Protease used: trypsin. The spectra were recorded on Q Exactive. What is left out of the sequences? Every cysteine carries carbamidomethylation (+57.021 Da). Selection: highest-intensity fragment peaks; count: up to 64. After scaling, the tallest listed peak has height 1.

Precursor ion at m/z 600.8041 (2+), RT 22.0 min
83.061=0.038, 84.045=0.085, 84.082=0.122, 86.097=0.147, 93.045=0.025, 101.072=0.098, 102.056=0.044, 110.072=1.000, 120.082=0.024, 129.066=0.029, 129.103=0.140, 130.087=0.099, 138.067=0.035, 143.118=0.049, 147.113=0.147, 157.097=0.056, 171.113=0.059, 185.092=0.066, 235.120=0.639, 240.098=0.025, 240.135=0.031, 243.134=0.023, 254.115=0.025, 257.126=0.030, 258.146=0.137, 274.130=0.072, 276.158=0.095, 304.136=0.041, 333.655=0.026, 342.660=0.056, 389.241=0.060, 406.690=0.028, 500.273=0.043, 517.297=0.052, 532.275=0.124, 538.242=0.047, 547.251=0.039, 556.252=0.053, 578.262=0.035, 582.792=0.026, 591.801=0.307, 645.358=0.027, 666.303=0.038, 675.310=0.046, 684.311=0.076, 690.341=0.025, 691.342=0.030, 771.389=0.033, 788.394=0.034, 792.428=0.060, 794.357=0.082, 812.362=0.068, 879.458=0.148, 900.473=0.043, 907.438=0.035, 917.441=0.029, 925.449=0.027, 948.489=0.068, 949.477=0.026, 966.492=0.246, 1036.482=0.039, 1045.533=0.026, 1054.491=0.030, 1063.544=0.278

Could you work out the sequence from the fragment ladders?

Precursor: m/z 600.8041; charge: 2+; neutral mass: 1199.594 Da.

y-ion ladder, read starting at the C-terminus, from H2O plus a proton (19.018):
y1 147.113: +128.095 = K
y2 276.158: +129.045 = E
y3 389.241: +113.083 = L/I
y4 517.297: +128.056 = Q
y5 645.358: +128.061 = Q
y6 792.428: +147.070 = F
y7 879.458: +87.030 = S
y8 966.492: +87.034 = S
y9 1063.544: +97.052 = P
Last y ion to whole peptide (MH+): 137.06 = H

b-ion ladder, read starting at the N-terminus, from a single proton (1.007):
b2 235.120: +234.113 = perhaps A + Y, or F + S, or H + P (order unknown)
b? 556.252: +321.132 = an unresolved gap
b? 684.311: +128.059 = Q
b? 812.362: +128.051 = Q
b? 925.449: +113.087 = L/I
b? 1054.491: +129.042 = E
End of the b ladder to MH+ - H2O: 128.10 = K

HPSSFQQLEK matches; calculated mass 1199.593 Da. The steps do not tell L from I, so the letters chosen there are not shown by the ladders.

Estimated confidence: 0.99
Ions assigned:
ion	m/z
y1	147.113
y2	276.158
y3	389.241
y4	517.297
y5	645.358
y6	792.428
y7	879.458
y8	966.492
y9	1063.544
y9++	532.275
b2	235.120
b5	556.252
b6	684.311
b6++	342.660
b7	812.362
b7++	406.690
b8	925.449
b9	1054.491
y1-H2O	129.103
y1-NH3	130.087
y2-H2O	258.146
y4-NH3	500.273
y8-H2O	948.489
y9-H2O	1045.533
b5-H2O	538.242
b6-H2O	666.303
b6-H2O++	333.655
b7-H2O	794.357
b8-H2O	907.438
b9-H2O	1036.482
p-H2O++	591.801
int(PS-CO)	157.097
int(PS)	185.092
int(LE)	243.134
int(QQ)	257.126
int(PSSFQ)	547.251
int(PSSFQQ)	675.310
imm E-H2O	84.045
imm K-NH3	84.082
imm L/I	86.097
imm Q	101.072
imm E	102.056
imm H	110.072
imm F	120.082